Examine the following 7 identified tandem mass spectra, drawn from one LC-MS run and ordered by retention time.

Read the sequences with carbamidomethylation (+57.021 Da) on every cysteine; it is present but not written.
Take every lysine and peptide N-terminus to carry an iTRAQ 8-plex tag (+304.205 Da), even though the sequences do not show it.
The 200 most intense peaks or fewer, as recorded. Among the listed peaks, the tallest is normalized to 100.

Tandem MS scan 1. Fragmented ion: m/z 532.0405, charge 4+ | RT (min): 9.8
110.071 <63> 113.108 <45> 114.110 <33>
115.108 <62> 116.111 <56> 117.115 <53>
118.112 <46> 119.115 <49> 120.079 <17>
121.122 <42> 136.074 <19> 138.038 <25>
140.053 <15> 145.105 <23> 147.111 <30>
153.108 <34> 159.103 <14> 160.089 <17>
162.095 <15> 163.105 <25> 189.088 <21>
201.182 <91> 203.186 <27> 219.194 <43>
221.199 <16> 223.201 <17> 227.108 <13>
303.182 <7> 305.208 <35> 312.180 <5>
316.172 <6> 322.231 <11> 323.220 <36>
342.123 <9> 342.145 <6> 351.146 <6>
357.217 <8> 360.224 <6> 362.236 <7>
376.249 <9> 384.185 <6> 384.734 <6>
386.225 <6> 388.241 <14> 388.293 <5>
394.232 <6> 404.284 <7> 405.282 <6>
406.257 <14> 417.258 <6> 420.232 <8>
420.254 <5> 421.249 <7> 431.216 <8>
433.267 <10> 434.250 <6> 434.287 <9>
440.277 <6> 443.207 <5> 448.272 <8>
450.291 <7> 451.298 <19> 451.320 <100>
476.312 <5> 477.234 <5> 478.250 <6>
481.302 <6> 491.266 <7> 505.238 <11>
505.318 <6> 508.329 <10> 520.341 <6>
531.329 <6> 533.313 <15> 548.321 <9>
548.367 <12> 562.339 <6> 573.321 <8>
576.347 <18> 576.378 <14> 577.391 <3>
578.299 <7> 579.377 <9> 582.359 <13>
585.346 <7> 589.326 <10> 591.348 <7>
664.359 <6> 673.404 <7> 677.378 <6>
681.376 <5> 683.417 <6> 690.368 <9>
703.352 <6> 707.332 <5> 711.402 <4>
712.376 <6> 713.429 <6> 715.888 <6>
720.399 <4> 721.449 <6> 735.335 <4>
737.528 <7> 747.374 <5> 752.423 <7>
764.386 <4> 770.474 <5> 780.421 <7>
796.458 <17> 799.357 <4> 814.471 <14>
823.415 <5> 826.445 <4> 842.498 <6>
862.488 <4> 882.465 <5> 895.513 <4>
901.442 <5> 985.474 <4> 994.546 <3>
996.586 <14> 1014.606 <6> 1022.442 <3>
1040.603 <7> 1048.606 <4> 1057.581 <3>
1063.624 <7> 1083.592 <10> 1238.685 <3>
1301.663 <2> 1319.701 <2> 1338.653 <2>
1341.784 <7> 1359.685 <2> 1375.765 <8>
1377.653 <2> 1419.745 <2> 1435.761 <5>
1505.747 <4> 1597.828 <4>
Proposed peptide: TIGHTVTSPEDTMK - confident
Explained intensity: 39%
Bonds covered: 9 of 13
Neutral mass: 2124.133 Da
Matched peaks: imm. H (110.071) | tag reporter (113.108) | tag reporter (114.110) | tag reporter (115.108) | tag reporter (116.111) | tag reporter (117.115) | tag reporter (118.112) | tag reporter (119.115) | tag reporter (121.122) | b4^2 (357.217) | b1 (406.257) | y1-17 (434.287) | b6-18^2 (448.272) | y1 (451.320) | a3 (548.367) | b3 (576.378) | y2 (582.359) | b10^2 (664.359) | y3 (683.417) | b4 (713.429) | y4-18 (780.421) | b5-18 (796.458) | b5 (814.471) | b7-18 (996.586) | b7 (1014.606) | b8-18 (1083.592)

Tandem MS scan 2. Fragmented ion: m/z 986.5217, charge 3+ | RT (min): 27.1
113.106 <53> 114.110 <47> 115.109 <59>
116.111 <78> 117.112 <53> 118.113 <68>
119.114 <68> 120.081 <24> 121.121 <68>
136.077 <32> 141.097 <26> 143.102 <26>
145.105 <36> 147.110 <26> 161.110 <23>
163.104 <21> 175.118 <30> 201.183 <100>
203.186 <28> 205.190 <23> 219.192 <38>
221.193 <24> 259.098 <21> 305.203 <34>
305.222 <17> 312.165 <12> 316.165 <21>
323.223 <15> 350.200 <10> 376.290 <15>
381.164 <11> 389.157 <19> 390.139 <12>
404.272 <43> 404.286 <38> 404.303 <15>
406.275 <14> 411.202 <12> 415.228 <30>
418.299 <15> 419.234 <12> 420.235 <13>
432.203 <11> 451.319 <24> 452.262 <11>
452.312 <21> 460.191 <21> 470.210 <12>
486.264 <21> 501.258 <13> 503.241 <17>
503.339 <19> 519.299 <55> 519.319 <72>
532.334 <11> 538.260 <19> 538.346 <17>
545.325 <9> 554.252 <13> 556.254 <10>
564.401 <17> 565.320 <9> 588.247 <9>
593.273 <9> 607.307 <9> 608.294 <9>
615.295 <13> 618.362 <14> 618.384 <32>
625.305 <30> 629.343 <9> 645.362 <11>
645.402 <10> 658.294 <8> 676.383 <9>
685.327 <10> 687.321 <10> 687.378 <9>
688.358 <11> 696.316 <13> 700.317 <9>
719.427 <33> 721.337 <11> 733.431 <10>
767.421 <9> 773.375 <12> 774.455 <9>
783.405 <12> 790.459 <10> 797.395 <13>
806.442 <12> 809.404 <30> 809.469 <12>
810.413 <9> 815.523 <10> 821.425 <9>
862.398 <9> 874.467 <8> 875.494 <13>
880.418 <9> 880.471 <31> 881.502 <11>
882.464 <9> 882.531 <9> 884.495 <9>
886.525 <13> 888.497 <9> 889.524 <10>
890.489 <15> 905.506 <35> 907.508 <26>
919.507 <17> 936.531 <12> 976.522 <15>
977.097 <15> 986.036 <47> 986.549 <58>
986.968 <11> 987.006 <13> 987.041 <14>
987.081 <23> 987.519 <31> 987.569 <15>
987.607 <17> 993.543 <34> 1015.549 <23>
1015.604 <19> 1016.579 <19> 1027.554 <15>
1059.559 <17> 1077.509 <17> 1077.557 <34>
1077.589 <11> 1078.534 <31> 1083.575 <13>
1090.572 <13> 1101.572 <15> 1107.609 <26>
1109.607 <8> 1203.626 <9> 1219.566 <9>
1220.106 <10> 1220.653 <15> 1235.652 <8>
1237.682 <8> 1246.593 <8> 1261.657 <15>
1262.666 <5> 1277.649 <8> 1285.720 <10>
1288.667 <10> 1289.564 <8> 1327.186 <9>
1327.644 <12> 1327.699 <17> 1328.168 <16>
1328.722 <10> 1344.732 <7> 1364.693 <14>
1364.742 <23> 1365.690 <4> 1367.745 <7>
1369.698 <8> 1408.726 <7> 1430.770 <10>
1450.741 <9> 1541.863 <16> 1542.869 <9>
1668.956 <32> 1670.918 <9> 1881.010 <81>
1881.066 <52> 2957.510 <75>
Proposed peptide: VDVTADGDPDKENIALASFSER - confident
Explained intensity: 32%
Bonds covered: 15 of 21
Neutral mass: 2956.543 Da
Matched peaks: tag reporter (113.106) | tag reporter (114.110) | tag reporter (115.109) | tag reporter (116.111) | tag reporter (117.112) | tag reporter (118.113) | tag reporter (119.114) | tag reporter (121.121) | y1 (175.118) | a1 (376.290) | b1 (404.286) | internal LASF (419.234) | b2 (519.299) | y4 (538.260) | b3 (618.384) | y5 (625.305) | b4 (719.427) | b5 (790.459) | y7 (809.404) | y7 M+1 (810.413) | y8 (880.471) | b6 (905.506) | y9-17 (976.522) | y9 (993.543) | b8 (1077.557) | y10-17 (1090.572) | y20^2 (1220.106) | y21^2 (1277.649) | b20^2 (1327.699) | y12 (1668.956) | y14 (1881.010)

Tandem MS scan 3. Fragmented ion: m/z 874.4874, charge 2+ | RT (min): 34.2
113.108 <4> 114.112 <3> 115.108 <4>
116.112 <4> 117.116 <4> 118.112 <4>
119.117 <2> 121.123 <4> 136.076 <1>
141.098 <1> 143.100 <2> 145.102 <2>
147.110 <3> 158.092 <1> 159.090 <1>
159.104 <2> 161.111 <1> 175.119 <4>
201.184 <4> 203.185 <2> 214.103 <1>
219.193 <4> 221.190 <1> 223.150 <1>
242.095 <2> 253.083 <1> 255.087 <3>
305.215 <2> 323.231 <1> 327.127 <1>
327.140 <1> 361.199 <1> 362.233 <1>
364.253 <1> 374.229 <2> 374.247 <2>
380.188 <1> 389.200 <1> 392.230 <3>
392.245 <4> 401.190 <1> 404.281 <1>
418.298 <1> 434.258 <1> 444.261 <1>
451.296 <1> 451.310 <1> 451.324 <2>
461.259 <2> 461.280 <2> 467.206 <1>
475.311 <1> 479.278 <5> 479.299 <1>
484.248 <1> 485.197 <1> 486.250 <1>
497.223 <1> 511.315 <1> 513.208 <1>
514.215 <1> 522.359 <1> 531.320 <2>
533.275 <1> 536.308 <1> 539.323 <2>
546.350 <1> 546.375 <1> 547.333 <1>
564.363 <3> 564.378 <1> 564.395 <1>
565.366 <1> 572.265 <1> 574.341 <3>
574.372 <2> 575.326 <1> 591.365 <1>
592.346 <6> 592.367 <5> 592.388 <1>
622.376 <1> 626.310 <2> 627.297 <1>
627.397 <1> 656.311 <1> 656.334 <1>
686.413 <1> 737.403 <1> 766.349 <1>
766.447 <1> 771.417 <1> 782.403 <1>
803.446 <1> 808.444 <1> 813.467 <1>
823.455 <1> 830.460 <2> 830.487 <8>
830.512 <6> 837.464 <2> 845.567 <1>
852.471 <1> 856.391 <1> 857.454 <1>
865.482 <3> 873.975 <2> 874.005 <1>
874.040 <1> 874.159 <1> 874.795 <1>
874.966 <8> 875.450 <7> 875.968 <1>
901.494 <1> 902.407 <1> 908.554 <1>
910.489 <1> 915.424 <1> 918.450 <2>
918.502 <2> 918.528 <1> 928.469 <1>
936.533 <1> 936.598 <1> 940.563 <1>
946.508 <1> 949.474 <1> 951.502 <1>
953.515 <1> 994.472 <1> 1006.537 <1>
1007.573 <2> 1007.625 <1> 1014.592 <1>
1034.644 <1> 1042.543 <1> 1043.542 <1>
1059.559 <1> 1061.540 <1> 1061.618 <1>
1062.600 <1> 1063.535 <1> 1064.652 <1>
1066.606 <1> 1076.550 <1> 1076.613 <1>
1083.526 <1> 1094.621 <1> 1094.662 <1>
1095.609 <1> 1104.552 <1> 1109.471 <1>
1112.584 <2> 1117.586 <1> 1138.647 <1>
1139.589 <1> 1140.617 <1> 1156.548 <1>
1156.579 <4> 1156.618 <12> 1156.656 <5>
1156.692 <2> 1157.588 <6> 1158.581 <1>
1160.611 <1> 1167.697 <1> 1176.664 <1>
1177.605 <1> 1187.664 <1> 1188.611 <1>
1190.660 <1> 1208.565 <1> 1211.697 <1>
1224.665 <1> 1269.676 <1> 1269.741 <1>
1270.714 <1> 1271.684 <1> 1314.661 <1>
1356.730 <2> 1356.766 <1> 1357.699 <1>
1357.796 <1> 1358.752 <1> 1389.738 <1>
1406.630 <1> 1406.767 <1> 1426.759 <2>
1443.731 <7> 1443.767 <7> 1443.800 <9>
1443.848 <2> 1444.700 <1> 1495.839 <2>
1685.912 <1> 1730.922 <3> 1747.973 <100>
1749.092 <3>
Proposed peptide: SSIPNDWLGTVVR - confident
Explained intensity: 43%
Bonds covered: 9 of 12
Source protein: Aspartate/glutamate/uridylate kinase domain-containing protein (Ahy_B05g077686, A0A444Z5K9)
Neutral mass: 1746.960 Da
Matched peaks: tag reporter (113.108) | tag reporter (114.112) | tag reporter (115.108) | tag reporter (116.112) | tag reporter (117.116) | tag reporter (118.112) | tag reporter (119.117) | y1-17 (158.092) | imm. W (159.090) | y1 (175.119) | intact tag (305.215) | a1 (364.253) | b1 (392.245) | b2-18 (461.259) | b2 (479.278) | y5 (531.320) | a3 (564.363) | a3 M+1 (565.366) | b3 (592.367) | b5 (803.446) | y7-17 (813.467) | y7 (830.487) | p-18^2 (865.482) | y9-17 (1042.543) | y9-17 M+1 (1043.542) | y9 (1059.559) | b7 (1104.552) | y10-17 (1139.589) | y10 (1156.618) | y12 (1356.730) | b10-18 (1357.699) | p (1747.973)

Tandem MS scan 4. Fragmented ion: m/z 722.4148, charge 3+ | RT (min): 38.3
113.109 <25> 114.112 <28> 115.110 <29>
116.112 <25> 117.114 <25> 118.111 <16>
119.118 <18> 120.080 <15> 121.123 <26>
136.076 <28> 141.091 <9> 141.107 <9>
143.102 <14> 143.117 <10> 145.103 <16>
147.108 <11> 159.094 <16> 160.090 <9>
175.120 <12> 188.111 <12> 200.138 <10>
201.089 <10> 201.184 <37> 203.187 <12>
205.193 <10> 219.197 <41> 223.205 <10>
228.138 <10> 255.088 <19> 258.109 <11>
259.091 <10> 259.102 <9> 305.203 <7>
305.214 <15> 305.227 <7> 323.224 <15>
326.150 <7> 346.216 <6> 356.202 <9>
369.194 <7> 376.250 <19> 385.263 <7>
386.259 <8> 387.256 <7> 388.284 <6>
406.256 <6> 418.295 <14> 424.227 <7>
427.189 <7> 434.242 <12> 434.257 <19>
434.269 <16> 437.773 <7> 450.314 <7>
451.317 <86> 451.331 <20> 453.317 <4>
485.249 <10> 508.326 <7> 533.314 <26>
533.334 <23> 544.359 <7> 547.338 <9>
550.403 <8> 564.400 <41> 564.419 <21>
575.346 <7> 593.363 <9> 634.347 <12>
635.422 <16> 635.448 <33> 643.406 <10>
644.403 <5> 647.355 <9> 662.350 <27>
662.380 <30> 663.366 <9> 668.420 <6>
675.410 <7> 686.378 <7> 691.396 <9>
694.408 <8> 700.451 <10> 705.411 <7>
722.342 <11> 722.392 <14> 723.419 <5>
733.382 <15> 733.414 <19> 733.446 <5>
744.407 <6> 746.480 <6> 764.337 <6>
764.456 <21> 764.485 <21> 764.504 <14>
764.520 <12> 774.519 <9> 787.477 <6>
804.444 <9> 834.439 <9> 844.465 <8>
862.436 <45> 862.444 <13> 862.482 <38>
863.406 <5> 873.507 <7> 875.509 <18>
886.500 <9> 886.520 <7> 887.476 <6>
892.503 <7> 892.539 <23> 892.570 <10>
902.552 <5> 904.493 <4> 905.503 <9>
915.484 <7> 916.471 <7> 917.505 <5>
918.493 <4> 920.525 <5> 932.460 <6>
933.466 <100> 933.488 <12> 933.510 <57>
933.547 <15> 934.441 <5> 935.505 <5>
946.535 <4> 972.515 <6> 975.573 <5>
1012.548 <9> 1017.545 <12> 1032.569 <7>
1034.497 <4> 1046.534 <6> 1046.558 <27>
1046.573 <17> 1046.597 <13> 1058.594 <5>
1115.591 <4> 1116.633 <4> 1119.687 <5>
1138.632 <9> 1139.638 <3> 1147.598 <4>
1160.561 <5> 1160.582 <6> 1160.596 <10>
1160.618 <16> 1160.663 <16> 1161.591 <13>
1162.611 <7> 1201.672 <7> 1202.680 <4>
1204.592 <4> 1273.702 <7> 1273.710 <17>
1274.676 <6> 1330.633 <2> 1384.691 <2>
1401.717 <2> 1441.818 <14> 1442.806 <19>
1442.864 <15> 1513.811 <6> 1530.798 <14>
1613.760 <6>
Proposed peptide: EVEAEAINLQEALK - confident
Explained intensity: 28%
Bonds covered: 13 of 13
Neutral mass: 2164.223 Da
Matched peaks: tag reporter (113.109) | tag reporter (114.112) | tag reporter (115.110) | tag reporter (116.112) | tag reporter (117.114) | tag reporter (118.111) | tag reporter (119.118) | intact tag (305.214) | a1 (406.256) | b1 (434.257) | y5-18^2 (437.773) | y1 (451.317) | b2 (533.314) | y2 (564.400) | y3 (635.448) | y9-18^2 (643.406) | b3 (662.380) | a4 (705.411) | b4 (733.414) | y4-18 (746.480) | y4 (764.485) | b5 (862.444) | y5-17 (875.509) | y5 (892.539) | b6-18 (915.484) | b6 (933.488) | b7 (1046.573) | y7 (1119.687) | b8 (1160.618) | b9 (1273.702) | b11 (1530.798)

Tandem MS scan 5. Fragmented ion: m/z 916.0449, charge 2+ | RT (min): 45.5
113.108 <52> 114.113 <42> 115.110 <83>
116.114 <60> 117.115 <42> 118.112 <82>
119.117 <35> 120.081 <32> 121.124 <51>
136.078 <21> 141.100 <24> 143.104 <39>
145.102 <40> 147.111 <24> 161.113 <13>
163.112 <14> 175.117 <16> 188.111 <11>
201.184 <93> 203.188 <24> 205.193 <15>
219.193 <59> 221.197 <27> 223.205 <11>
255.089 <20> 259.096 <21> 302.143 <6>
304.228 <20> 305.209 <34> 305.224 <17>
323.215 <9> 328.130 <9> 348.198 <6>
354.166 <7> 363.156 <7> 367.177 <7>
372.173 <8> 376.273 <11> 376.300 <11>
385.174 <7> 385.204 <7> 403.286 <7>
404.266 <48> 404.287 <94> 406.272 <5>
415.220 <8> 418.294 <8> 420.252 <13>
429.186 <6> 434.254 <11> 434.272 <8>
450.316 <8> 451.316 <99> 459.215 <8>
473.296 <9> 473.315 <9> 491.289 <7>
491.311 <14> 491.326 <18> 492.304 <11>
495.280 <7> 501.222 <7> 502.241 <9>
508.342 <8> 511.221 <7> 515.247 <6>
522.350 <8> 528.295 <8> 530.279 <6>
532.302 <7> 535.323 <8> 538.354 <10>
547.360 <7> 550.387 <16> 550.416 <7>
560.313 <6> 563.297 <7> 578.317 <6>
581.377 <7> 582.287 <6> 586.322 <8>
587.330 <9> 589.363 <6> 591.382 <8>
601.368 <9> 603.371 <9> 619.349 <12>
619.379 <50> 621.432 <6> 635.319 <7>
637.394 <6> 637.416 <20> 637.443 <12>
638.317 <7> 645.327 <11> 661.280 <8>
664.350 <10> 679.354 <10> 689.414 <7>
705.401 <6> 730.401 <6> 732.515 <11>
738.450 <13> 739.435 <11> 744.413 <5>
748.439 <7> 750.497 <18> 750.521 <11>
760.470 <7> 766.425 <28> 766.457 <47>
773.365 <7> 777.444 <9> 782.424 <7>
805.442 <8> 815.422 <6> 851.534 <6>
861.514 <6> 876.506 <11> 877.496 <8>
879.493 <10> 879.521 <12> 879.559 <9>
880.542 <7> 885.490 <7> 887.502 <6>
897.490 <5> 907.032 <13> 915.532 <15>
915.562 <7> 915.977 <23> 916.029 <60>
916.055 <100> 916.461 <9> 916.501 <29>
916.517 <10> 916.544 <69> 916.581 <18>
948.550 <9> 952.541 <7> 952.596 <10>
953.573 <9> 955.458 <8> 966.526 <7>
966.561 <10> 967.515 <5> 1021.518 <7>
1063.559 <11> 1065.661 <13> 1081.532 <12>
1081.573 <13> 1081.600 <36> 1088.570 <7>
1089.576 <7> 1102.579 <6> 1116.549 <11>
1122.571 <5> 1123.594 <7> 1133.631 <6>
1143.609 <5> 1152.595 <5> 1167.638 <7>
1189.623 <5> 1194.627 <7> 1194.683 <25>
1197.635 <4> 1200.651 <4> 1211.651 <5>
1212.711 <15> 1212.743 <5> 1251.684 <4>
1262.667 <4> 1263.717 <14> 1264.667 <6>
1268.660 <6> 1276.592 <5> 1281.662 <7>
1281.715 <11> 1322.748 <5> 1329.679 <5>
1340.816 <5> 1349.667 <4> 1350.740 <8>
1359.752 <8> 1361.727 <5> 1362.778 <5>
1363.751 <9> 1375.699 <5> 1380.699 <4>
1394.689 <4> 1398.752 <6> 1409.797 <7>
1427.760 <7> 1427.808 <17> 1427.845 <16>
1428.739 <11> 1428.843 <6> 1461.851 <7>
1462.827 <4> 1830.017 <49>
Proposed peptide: VSQFISDLSVK - confident
Explained intensity: 32%
Bonds covered: 10 of 10
Neutral mass: 1830.075 Da
Matched peaks: tag reporter (113.108) | tag reporter (114.113) | tag reporter (115.110) | tag reporter (116.114) | tag reporter (117.115) | tag reporter (118.112) | tag reporter (119.117) | b1 (404.287) | internal DLSV (415.220) | y1 (451.316) | b2-18 (473.296) | b2 (491.311) | y2 (550.387) | a3 (591.382) | b3-18 (601.368) | b3 (619.379) | y3 (637.416) | y10-18^2 (705.401) | b4-18 (748.439) | y4 (750.497) | b4 (766.425) | b5-18 (861.514) | b5 (879.521) | p-18^2 (907.032) | b6-18 (948.550) | b6 (966.561) | b7-18 (1063.559) | y7 (1065.661) | b7 (1081.573) | b8 (1194.683) | y8 (1212.711) | b9-17 (1264.667) | b9 (1281.715) | y9-18 (1322.748) | b10-18 (1362.778) | b10-17 (1363.751) | y10-18 (1409.797) | y10 (1427.808)

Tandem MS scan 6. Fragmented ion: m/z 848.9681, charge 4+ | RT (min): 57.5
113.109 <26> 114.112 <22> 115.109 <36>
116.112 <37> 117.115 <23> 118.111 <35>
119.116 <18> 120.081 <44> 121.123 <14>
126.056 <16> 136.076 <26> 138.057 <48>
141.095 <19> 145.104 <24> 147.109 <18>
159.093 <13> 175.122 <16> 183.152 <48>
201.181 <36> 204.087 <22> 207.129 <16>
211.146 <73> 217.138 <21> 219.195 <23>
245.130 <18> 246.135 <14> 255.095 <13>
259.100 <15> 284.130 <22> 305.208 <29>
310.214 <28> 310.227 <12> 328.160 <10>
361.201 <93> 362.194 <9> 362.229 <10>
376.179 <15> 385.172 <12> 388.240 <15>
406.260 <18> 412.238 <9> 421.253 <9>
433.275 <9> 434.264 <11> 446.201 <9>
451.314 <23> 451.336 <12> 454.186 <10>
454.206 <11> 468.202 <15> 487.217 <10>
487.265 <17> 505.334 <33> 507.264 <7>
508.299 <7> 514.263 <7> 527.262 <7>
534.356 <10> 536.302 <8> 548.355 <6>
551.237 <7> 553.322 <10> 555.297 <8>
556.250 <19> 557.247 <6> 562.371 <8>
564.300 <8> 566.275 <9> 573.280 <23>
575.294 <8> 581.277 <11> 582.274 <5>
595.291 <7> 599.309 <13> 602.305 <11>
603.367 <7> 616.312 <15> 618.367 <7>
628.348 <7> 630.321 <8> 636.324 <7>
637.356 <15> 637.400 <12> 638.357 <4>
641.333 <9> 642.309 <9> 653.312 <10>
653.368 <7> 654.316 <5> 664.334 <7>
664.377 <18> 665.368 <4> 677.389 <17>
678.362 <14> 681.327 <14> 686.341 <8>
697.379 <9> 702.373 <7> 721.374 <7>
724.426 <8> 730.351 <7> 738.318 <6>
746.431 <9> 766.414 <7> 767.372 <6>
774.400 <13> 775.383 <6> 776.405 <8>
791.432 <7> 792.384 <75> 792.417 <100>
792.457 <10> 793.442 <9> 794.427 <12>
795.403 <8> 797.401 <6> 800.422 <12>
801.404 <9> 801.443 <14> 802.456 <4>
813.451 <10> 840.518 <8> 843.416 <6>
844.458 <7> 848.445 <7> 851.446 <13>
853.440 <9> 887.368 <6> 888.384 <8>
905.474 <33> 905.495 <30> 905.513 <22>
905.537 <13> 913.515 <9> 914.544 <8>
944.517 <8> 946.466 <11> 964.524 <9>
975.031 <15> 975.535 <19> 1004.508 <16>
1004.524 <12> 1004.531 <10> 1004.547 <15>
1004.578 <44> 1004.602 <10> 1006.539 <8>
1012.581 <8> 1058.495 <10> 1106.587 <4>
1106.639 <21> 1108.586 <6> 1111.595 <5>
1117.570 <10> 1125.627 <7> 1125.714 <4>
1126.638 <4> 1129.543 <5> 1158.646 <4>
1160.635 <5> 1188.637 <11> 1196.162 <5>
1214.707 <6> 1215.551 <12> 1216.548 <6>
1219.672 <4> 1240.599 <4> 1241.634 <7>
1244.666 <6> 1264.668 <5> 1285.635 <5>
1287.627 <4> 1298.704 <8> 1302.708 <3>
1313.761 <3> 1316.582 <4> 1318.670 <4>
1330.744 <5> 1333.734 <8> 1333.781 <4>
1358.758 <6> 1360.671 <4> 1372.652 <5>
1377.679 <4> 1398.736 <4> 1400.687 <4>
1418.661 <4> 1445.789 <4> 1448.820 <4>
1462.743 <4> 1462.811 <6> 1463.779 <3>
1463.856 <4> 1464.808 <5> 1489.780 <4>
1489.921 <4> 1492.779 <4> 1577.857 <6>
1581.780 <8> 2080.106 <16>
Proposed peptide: TVGDDIVPLVMPFIEENITKPDWR - confident
Explained intensity: 28%
Bonds covered: 16 of 23
Neutral mass: 3391.843 Da
Matched peaks: tag reporter (113.109) | tag reporter (114.112) | tag reporter (115.109) | tag reporter (116.112) | tag reporter (117.115) | tag reporter (118.111) | tag reporter (119.116) | imm. W (159.093) | y1 (175.122) | internal IVP (310.214) | y2 (361.201) | b1 (406.260) | b2 (505.334) | a3 (534.356) | y4-17 (556.250) | y4 (573.280) | b4 (677.389) | internal PFIEEN (730.351) | b5-18 (774.400) | b5 (792.417) | p-18^4 (844.458) | b6 (905.495) | y21^3 (944.517) | y13^2 (975.031) | y13^2 M+1 (975.535) | b7 (1004.547) | y6 (1106.639) | b9 (1214.707) | b10 (1313.761) | y8 (1333.781) | y20^2 (1358.758) | y9-17 (1445.789) | y9 (1462.811) | y14 (2080.106)

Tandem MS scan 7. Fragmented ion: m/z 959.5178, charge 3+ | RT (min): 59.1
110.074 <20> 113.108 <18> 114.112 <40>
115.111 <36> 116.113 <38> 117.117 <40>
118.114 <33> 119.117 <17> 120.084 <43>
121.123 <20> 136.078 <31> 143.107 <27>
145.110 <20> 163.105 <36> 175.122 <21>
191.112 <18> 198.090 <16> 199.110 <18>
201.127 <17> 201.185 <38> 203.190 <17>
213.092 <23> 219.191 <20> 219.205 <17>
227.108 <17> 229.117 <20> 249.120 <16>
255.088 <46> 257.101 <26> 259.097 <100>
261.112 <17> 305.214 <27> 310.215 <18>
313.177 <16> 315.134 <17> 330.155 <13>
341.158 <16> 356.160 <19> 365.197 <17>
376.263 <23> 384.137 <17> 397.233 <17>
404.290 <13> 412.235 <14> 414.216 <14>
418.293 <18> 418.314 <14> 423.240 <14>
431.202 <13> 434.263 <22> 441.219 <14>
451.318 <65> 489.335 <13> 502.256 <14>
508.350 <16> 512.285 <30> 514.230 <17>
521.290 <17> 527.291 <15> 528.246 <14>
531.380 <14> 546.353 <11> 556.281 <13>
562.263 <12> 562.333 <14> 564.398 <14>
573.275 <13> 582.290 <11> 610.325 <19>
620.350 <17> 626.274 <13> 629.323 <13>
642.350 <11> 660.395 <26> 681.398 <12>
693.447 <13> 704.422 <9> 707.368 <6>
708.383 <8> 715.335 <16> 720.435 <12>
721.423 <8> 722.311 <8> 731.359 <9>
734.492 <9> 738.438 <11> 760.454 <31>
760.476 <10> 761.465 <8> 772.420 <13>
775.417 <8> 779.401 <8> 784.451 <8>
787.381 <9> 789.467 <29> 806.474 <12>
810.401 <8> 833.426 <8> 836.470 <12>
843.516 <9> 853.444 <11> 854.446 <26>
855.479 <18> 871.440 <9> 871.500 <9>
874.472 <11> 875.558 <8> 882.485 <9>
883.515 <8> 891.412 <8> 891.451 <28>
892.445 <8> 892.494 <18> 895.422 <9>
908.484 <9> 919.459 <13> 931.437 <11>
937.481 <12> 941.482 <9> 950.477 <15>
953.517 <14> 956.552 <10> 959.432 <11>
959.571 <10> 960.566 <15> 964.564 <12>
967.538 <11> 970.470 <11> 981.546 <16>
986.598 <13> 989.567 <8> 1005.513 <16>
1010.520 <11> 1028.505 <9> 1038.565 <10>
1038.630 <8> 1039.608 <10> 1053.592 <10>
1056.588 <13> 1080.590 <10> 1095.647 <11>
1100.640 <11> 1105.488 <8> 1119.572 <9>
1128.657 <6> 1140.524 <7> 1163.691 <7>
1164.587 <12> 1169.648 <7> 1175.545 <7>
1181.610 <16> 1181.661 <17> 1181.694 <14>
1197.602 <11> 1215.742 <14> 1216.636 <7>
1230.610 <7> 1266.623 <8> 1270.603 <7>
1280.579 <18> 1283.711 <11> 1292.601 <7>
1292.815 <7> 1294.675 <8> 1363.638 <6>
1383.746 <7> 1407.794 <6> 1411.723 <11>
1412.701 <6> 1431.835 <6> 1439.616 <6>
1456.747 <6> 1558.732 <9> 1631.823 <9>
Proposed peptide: ESVYALAMNEVGTLLVSGGTEK - probable
Explained intensity: 20%
Bonds covered: 12 of 21
Neutral mass: 2875.532 Da
Matched peaks: tag reporter (113.108) | tag reporter (114.112) | tag reporter (115.111) | tag reporter (116.113) | tag reporter (117.117) | tag reporter (118.114) | tag reporter (119.117) | imm. Y (136.078) | intact tag (305.214) | b1 (434.263) | y1 (451.318) | b2 (521.290) | b3 (620.350) | y3 (681.398) | y4 (738.438) | b5 (854.446) | y6 (882.485) | p-18^3 (953.517) | b6 (967.538) | y7 (981.546) | b7 (1038.565) | y20-18^2 (1169.648) | b9-17 (1266.623) | b10 (1412.701)

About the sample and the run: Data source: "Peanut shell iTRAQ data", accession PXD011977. The sample derives from Arachis hypogaea. Proteins were subjected to digestion with trypsin. Measured on TripleTOF 5600.